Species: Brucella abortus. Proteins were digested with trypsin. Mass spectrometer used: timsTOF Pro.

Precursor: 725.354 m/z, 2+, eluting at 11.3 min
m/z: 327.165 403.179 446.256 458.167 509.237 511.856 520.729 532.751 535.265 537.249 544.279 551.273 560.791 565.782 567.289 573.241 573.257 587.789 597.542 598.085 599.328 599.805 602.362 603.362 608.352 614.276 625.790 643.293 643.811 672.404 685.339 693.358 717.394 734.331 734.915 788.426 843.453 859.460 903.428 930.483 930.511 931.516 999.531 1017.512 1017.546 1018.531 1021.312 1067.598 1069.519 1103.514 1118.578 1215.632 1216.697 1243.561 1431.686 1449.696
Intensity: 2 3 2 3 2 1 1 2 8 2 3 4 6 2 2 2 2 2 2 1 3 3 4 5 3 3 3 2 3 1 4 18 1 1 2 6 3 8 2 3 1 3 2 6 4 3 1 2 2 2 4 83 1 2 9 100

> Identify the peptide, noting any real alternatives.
{"SM[+15.9949]PTSAAADRVAEK": "firm, 99%"}

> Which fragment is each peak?
446.256  y4
551.273  y11-NH3^2+
573.241  b6-H2O
587.789  b12^2+
599.805  y12-NH3^2+
602.362  y5
643.293  b13-H2O^2+
693.358  precursor-CH4SO^2+
717.394  y6
788.426  y7
859.460  y8
930.511  y9
999.531  y10-H2O
1017.546  y10
1103.514  b11
1118.578  y11
1215.632  y12
1449.696  precursor

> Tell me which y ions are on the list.
y4, y5, y6, y7, y8, y9, y10, y11 and y12.

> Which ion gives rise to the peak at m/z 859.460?
m/z 859.460: y8, the last 8 residues (AADRVAEK), charge 1+.